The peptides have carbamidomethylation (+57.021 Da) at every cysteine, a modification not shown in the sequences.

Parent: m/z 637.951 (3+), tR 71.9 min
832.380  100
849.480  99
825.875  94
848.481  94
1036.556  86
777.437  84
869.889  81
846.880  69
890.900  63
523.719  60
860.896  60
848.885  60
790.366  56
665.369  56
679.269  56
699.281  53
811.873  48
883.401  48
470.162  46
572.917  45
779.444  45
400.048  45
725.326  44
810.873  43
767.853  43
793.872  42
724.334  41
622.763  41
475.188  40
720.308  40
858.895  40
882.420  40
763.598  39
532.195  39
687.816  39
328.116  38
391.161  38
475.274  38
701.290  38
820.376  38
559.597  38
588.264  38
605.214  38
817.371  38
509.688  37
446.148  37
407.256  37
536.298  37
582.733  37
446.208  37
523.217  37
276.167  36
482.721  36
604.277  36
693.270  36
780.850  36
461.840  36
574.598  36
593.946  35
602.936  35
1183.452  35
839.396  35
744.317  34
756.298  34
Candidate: YDDIPVEATGNNCPPHI, probability 35%
Interpreted peaks: y6-NH3 at 720.308 | y15++ at 817.371 | b7 at 832.380 | b16++ at 890.900

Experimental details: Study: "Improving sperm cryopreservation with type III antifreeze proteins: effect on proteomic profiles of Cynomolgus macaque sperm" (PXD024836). Recorded for this sample: organism: Macaca fascicularis; material: sperm. Proteins were proteolysed with trypsin. The measurements were made on timsTOF Pro.